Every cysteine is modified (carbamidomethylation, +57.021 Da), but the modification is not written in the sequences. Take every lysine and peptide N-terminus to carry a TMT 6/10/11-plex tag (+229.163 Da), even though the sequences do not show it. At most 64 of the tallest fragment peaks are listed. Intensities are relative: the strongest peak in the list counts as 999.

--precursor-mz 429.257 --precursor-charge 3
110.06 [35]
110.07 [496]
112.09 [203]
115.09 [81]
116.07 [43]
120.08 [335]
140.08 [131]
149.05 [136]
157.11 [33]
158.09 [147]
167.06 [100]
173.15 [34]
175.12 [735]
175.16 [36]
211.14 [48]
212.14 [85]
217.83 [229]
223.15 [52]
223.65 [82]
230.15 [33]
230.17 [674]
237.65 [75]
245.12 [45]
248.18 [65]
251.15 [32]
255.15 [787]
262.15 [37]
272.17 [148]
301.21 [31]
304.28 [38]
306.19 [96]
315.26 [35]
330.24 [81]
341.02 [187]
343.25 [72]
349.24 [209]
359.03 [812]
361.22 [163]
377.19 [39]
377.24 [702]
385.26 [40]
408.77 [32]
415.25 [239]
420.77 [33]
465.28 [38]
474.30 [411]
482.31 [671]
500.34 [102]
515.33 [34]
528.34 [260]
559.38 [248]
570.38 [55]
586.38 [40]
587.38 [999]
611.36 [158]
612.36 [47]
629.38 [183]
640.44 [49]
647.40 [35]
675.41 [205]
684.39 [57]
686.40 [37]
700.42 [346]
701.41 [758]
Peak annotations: 175.12: y1+, 262.15: y2+, 361.22: y3+, 474.30: y4+, 611.36: y5+, 306.19: y5++, 301.21: b1+, 415.25: b2+, 528.34: b3+, 675.41: b4+, 157.11: y1-H2O+, 158.09: y1-NH3+, 245.12: y2-NH3+, 500.34: a3+, 110.07: immonium H, 112.09: immonium R-NH3, 120.08: immonium F, 230.17: intact tag
Suggested sequence: ANIFHIVSR [99%]
Molecular formula: C56[13C]4H97N16[15N]O14; Theoretical neutral mass: 1284.7505 Da; Matched intensity: 35%; Bond coverage: 8 of 8; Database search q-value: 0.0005

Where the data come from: The sample derives from Rattus norvegicus. Recorded for this sample: material: adenohypophysis; multiplexed conditions: negative control and GnRH (gonadorelin) treated. Protein digestion was performed with trypsin. Data were collected with HCD fragmentation on Q Exactive HF.